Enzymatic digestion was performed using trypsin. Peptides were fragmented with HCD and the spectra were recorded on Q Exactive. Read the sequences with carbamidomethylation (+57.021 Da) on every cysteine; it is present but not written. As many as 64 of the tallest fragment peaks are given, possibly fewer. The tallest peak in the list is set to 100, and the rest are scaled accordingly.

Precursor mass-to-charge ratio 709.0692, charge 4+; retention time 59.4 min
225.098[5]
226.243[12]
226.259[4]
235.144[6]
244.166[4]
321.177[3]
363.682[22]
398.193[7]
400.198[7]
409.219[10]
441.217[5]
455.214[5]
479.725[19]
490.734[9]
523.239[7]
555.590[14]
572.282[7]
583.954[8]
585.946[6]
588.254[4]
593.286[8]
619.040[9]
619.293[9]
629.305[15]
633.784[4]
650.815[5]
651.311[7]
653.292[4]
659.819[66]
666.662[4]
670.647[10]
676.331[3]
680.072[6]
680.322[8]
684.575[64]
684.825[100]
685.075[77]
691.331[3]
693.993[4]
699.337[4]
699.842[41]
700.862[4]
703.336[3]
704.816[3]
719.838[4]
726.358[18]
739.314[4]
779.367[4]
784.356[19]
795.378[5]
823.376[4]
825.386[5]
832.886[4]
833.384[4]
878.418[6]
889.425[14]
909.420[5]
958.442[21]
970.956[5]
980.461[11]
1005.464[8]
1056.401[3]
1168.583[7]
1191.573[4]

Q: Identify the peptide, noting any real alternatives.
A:
1) VYHSHDGLAPHSHEPIYS[+79.9663]PGYFSR (prob. 0.99)

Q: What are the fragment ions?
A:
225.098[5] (internal-HS)
226.243[12] (unknown)
226.259[4] (unknown)
235.144[6] (a2)
244.166[4] (unknown)
321.177[3] (unknown)
363.682[22] (y6^2)
398.193[7] (y7-98^2)
400.198[7] (b3)
409.219[10] (y3)
441.217[5] (unknown)
455.214[5] (b8^2)
479.725[19] (y8-98^2)
490.734[9] (b9^2)
523.239[7] (b14^3)
555.590[14] (b15^3)
572.282[7] (y4)
583.954[8] (unknown)
585.946[6] (unknown)
588.254[4] (internal-PHSHE)
593.286[8] (b16^3)
619.040[9] (unknown)
619.293[9] (unknown)
629.305[15] (y5)
633.784[4] (y10^2)
650.815[5] (unknown)
651.311[7] (b12^2)
653.292[4] (unknown)
659.819[66] (unknown)
666.662[4] (unknown)
670.647[10] (unknown)
676.331[3] (unknown)
680.072[6] (unknown)
680.322[8] (unknown)
684.575[64] (parent-98^4)
684.825[100] (parent-98^4 iso1)
685.075[77] (parent-98^4 iso2)
691.331[3] (unknown)
693.993[4] (unknown)
699.337[4] (unknown)
699.842[41] (unknown)
700.862[4] (unknown)
703.336[3] (unknown)
704.816[3] (parent-17^4)
719.838[4] (b13^2)
726.358[18] (y6)
739.314[4] (b6)
779.367[4] (unknown)
784.356[19] (b14^2)
795.378[5] (y7-98)
823.376[4] (unknown)
825.386[5] (unknown)
832.886[4] (b15^2)
833.384[4] (b15^2 iso1)
878.418[6] (y15-98^2)
889.425[14] (b16^2)
909.420[5] (b8)
958.442[21] (y8-98)
970.956[5] (b17^2)
980.461[11] (b9)
1005.464[8] (b18-98^2)
1056.401[3] (unknown)
1168.583[7] (y10-98)
1191.573[4] (unknown)